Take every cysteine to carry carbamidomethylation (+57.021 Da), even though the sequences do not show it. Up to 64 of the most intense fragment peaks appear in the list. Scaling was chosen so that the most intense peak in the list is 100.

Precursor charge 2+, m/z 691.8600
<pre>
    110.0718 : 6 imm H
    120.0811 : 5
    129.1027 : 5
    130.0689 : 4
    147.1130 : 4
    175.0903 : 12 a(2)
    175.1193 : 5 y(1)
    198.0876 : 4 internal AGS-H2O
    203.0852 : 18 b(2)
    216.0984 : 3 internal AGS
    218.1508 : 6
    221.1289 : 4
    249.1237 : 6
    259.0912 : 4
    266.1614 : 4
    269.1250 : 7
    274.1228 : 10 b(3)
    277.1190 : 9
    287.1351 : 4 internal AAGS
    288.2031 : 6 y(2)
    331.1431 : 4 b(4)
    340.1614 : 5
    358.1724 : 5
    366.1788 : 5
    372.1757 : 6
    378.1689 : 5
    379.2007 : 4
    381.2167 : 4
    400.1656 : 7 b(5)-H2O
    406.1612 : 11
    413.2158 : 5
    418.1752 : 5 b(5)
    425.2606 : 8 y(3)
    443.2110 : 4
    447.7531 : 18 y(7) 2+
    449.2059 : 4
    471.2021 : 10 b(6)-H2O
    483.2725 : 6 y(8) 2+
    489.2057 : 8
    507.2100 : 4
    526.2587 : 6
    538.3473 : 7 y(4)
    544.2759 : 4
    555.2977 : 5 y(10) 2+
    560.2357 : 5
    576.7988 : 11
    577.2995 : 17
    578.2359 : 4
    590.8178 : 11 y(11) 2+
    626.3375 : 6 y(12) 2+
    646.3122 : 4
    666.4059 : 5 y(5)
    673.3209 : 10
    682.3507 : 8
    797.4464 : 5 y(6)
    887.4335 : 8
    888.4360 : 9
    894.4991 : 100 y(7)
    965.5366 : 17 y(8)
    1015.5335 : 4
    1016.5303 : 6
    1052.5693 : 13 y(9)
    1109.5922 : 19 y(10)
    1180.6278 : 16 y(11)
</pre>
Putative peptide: MAAGSAPMQLHLR, 0.99
Molecular formula: C58H99N19O16S2
Calculated mass: 1381.6959 Da
Precursor mass error: +6.9 ppm
Share of listed intensity explained: 60%
Source protein: Apolipoprotein M (APOM, O95445)
Position in protein: 73-85
Organism: Homo sapiens
Measured neutral mass: 1381.705 Da
Order not shown by the fragments: none

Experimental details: Species sampled: Homo sapiens. Peptides were fragmented with HCD.